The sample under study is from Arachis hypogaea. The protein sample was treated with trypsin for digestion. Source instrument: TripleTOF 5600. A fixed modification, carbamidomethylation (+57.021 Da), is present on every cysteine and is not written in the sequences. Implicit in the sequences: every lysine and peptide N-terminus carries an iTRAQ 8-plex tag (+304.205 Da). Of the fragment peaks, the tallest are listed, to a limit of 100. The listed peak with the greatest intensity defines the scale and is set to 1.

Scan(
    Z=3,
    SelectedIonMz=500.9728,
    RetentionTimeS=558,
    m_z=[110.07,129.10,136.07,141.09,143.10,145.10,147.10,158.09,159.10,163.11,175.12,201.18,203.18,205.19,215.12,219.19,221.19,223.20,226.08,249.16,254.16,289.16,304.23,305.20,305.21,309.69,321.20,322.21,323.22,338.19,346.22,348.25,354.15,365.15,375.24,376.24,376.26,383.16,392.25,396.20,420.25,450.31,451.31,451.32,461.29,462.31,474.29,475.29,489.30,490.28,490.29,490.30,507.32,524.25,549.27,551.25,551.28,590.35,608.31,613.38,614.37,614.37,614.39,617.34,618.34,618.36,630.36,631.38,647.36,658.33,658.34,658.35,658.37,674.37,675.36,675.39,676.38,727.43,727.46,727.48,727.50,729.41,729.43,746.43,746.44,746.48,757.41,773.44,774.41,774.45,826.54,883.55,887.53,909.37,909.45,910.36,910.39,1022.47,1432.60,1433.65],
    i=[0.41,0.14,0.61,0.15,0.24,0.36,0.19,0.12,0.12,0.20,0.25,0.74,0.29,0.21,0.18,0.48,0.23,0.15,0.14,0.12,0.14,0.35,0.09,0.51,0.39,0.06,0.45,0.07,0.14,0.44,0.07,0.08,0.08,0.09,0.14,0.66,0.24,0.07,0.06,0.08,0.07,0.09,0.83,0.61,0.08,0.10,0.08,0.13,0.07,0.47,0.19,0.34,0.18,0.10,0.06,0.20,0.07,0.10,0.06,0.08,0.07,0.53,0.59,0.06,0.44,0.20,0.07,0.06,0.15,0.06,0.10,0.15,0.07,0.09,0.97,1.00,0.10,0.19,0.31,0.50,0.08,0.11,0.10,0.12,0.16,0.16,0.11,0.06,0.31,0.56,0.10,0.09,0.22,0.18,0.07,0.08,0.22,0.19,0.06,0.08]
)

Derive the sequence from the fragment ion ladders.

The 3+ precursor at m/z 500.9728 corresponds to a neutral mass of 1499.897 Da.

y-ion ladder, read starting at the C-terminus, from H2O plus a proton (19.018):
y1 451.32: +432.30 = K(+304.21)
y3 727.46: +276.14 = possibly L/I + Y
y4 826.54: +99.08 = V
y5 883.55: +57.01 = G
From the end of the y ladder to the whole peptide (MH+): 617.35 = a gap, not read here

b ladder as read from the N-terminus, with a proton (1.007) as the base:
b1 376.24: +375.23 = A with the terminal +304.21
b2 490.29: +114.05 = N
b3 618.36: +128.07 = Q
b(n) 774.45: +156.09 = possibly R, or G + V
b(n) 887.53: +113.08 = L/I
From: last b ion; to: whole peptide (MH+ - H2O); difference: 595.36 = possibly K(+304.21) + Y

From b 887.53, y 451.32 and the neutral mass: 163.06 = Y

The peptide ANQGVLYK is the match, with a theoretical mass of 1499.892 Da. Note that the steps do not separate L from I.

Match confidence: almost certain
Labelled peaks:
136.07,imm Y
348.25,a1
376.24,b1
451.32,y1
490.29,b2
590.35,a3
618.36,b3
658.34,b4-NH3
675.36,b4
727.46,y3
746.44,a5
757.41,b5-NH3
774.45,b5
826.54,y4
883.55,y5
887.53,b6